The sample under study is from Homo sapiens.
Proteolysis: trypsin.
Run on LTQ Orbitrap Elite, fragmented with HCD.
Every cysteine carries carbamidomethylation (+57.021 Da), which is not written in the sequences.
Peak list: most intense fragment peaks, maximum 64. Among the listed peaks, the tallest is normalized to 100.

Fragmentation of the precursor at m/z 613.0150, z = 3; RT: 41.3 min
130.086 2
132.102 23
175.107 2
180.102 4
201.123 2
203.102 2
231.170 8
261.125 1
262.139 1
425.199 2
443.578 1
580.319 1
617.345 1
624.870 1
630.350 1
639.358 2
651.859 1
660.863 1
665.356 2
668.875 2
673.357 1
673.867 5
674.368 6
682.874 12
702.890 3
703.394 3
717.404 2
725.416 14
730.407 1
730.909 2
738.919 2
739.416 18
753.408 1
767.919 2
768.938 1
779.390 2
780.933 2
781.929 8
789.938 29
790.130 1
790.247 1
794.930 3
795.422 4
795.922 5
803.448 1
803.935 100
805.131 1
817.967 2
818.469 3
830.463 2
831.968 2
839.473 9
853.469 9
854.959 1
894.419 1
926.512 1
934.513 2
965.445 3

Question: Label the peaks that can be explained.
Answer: 803.935 = b14++ | 132.102 = y1 | 739.416 = b13++ | 682.874 = b12++ | 853.469 = b15++ | 231.170 = y2 | 674.368 = b12-NH3++ | 673.867 = b12-H2O++ | 795.922 = b14-NH3++ M+1 | 795.422 = b14-NH3++ | 794.930 = b14-H2O++ | 818.469 = y14++ M+1 | 639.358 = b11++ | 175.107 = a2 | 730.909 = b13-NH3++ | 817.967 = y14++ | 201.123 = internal SL | 203.102 = b2 | 630.350 = b11-H2O++ | 580.319 = b10-NH3++ | 673.357 = b6 | 730.407 = b13-H2O++ | 262.139 = a3 | 926.512 = b8

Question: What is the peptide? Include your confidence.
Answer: TTSQVRPRHITSLEVI 0.99

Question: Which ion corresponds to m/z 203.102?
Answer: That's b2 at m/z 203.102, in other words the first 2 residues (TT), charge 1+.